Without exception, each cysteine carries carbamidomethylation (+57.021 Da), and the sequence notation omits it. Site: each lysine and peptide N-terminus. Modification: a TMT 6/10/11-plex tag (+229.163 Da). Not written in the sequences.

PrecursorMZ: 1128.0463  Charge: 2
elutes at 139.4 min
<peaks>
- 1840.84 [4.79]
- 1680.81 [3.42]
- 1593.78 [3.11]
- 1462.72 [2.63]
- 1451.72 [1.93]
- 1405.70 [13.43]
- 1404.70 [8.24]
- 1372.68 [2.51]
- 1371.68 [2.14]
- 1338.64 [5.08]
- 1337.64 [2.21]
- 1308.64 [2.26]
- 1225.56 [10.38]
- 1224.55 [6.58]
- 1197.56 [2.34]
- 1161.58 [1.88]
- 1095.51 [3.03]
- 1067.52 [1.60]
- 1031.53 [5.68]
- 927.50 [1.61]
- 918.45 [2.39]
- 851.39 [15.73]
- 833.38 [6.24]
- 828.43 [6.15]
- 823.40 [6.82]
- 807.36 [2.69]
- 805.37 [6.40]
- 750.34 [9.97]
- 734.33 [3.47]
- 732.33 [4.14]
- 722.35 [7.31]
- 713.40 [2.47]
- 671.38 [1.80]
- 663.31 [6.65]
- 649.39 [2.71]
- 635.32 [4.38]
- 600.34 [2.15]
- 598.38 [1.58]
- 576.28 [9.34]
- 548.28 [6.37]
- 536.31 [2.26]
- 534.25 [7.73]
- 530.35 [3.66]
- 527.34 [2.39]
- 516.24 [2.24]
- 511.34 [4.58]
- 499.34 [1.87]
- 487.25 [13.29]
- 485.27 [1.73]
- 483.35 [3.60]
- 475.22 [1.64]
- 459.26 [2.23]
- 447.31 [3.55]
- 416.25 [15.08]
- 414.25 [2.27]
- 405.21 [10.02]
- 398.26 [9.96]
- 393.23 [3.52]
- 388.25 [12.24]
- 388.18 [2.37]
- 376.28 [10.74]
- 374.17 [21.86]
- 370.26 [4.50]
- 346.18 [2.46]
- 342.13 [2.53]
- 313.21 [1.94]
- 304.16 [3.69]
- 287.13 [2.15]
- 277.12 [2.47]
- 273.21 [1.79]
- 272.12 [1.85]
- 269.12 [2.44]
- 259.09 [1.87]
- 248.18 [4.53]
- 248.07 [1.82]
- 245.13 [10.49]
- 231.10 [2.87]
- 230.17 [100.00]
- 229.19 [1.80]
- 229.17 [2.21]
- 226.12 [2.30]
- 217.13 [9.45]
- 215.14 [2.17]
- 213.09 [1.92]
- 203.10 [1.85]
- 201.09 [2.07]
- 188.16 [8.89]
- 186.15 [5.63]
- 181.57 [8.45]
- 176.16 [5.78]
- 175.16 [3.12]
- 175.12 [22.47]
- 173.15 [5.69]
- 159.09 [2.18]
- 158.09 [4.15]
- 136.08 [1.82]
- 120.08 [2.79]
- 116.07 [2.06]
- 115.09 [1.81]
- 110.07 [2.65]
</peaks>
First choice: WCSSTPFELIAAEETER (secure)
Modified residues: only the fixed ones; Molecular formula: C96[13C]4H152N23[15N]O33S; Theoretical neutral mass: 2254.0779 Da; Mass error: +0.1 ppm; Intensity explained: 62%; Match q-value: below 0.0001; Taxon: Mus musculus; Neutral mass: 2254.078 Da; Order not shown by the fragments: P6-F7, A12-E13
Peaks accounted for:
175.12,y1
304.16,y2
405.21,y3
534.25,y4
734.33,y6
805.37,y7
918.45,y8
1031.53,y9
1404.70,y12
416.25,b1
576.28,b2
663.31,b3
750.34,b4
851.39,b5
1095.51,b7
1224.55,b8
1337.64,b9
158.09,y1-NH3
287.13,y2-NH3
388.18,y3-NH3
516.24,y4-H2O
732.33,b4-H2O
833.38,b5-H2O
388.25,a1
548.28,a2
635.32,a3
722.35,a4
823.40,a5
1067.52,a7
272.12,internal AAE
346.18,internal TPF
374.17,internal PFE
475.22,internal TPFE
487.25,internal PFEL
600.34,internal PFELI
671.38,internal PFELIA
120.08,F immonium
159.09,W immonium
230.17,whole tag
1405.70,y12 isotope

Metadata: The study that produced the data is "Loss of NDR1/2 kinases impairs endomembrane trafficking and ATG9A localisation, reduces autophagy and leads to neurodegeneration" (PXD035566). Organism: Mus musculus. Recorded for this sample: strain: C57BL/6J background; material: hippocampus; time: postnatal day 20; extract: total proteome (phospho-enrichment flow-through), high-pH reversed-phase fraction; tmt mix: 5 control and 5 Ndr1/2 double knockout hippocampi; fraction: high-pH fraction 4. The proteins were cleaved with trypsin. Instrument: Orbitrap Eclipse (fragmentation by HCD).